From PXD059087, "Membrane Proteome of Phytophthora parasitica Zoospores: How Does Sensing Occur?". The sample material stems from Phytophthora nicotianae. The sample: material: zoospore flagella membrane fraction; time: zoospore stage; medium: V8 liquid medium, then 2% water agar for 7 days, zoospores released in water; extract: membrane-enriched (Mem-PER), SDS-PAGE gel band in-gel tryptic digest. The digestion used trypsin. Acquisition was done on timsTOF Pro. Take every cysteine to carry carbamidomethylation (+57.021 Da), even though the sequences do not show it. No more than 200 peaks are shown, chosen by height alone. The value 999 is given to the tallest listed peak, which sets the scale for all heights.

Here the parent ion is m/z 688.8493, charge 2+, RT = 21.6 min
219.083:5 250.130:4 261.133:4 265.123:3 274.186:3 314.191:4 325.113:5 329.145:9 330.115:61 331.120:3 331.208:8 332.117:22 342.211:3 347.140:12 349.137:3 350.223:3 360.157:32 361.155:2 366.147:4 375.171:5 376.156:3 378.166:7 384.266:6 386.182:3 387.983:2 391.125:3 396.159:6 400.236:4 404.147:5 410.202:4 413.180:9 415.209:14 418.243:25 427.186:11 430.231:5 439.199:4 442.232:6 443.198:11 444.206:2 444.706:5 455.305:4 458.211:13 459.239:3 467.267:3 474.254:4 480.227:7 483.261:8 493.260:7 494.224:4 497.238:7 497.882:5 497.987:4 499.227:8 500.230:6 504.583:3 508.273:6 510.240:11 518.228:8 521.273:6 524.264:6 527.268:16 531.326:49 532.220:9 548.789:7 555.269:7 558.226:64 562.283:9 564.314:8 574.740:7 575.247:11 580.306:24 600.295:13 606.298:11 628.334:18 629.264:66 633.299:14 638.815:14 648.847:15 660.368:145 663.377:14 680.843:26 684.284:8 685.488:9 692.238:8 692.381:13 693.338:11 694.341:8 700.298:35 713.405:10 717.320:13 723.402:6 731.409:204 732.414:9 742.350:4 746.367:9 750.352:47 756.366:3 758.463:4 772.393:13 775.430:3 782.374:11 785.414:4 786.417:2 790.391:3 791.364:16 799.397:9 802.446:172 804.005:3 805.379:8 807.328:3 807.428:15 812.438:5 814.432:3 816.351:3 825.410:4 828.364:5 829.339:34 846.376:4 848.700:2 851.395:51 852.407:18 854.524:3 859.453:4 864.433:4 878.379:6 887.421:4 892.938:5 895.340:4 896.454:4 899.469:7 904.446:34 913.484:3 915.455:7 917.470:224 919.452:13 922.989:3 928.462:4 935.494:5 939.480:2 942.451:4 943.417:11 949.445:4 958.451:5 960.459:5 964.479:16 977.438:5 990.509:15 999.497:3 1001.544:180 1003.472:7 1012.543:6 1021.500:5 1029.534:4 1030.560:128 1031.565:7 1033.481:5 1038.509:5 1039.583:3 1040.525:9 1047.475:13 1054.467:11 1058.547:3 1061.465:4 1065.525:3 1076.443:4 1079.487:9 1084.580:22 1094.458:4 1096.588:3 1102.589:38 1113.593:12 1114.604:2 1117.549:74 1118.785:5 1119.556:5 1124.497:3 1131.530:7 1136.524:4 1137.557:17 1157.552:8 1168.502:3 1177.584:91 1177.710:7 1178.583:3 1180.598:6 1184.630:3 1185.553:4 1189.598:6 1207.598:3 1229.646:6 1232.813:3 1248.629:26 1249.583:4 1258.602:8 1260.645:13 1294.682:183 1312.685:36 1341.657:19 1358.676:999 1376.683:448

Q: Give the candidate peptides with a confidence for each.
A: QAM(+15.99)LDAAEISGVR [0.99]

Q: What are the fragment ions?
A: y2 274.186, b3-NH3 330.115, b3-NH3+i 331.120, y3 331.208, b3 347.140, int(M(+15.99)LD) 376.156, y4-H2O 400.236, y4 418.243, b4-NH3 443.198, y9(2+) 459.239, y5 531.326, b5-NH3 558.226, b5 575.247, b6-NH3 629.264, y6 660.368, b7-NH3 700.298, y7-H2O 713.405, b7 717.320, y7 731.409, y7+i 732.414, b8-CH4SO 782.374, y8-NH3 785.414, y8-NH3+i 786.417, y8 802.446, b8-H2O 828.364, b8-NH3 829.339, b8 846.376, y9-H2O 899.469, y9 917.470, y10-H2O 1012.543, y10 1030.560, y10+i 1031.565, y11-CH4SO 1113.593, y11-CH4SO+i 1114.604, y11 1177.584, y11+i 1178.583, y12-CH4SO 1184.630, b12-NH3 1185.553, y12 1248.629, parent 1376.683

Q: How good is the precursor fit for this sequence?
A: Calc. m/z 688.8456, error +5.4 ppm.